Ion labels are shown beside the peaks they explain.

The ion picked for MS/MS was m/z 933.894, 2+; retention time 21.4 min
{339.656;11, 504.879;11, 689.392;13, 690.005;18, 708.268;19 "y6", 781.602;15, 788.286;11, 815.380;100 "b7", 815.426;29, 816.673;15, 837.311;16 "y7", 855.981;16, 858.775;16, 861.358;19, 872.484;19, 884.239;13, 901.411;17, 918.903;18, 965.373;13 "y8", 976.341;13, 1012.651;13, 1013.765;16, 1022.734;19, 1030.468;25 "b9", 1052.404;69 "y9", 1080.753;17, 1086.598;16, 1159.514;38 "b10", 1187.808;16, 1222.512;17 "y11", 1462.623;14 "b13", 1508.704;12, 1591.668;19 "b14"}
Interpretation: KEEEEGISQESSEEEQ
Confidence: fairly high, 90%
Not ruled out: nothing close
PTMs: none | Calculated monoisotopic mass: 1865.7650 Da | Intensity explained: 48% | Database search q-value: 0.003 | Taxon: Homo sapiens

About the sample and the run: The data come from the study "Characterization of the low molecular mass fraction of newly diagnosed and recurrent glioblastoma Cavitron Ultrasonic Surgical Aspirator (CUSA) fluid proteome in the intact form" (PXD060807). This one is from Homo sapiens. Conditions of this sample: material: CUSA fluid from 5-ALA positive periphery; clinical group: recurrent glioblastoma; extract: <10 kDa filtrate, intact peptides (FASP); pooling: pooled across patients. These peptides were analyzed without prior protease digestion. Note that the instrument was LTQ Orbitrap Elite.